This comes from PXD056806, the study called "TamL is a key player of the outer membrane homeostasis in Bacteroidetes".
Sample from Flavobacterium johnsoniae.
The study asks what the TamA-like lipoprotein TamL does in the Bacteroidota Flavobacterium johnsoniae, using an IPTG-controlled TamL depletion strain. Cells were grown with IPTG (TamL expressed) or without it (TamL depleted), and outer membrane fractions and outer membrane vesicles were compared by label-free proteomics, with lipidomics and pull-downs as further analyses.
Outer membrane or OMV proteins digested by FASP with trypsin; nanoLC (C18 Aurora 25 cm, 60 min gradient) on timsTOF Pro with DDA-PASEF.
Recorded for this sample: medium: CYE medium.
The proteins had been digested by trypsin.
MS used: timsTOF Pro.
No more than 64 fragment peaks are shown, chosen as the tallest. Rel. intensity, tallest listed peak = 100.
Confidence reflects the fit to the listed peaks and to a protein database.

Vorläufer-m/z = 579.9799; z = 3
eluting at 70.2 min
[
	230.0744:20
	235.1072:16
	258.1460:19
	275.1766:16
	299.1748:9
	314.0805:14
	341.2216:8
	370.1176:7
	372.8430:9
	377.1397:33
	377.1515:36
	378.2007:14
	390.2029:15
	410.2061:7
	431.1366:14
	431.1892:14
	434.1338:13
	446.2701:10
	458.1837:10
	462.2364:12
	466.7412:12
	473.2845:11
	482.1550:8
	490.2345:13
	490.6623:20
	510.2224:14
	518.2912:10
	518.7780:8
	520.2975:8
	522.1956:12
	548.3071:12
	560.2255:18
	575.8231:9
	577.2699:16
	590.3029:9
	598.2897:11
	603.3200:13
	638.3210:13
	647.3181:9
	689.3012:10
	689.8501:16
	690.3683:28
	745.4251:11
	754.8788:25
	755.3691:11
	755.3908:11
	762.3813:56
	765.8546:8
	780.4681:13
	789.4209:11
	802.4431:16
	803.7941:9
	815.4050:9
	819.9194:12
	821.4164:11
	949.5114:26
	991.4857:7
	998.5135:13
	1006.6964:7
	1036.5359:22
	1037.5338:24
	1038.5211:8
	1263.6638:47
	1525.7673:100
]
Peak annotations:
ion	m/z
y2-NH3	258.1460
y2	275.1766
y3	390.2029
NISF internal	462.2364
y8-NH3(2+)	466.7412
y4	518.2912
y9(2+)	518.7780
y12(2+)	689.8501
y6	745.4251
y13-NH3(2+)	754.8788
b7	789.4209
y7	802.4431
y14(2+)	819.9194
y8	949.5114
y9	1036.5359
y9 M+1	1037.5338
y11	1263.6638
y13	1525.7673
Rank 1: VLFDNISFGINKDQK
Reliability: 99%
Mods: none
Error: +4.7 ppm
Share of listed intensity explained: 39%
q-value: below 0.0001
Residues whose order the peaks leave open: N5-I6, I10-N11, Q14-K15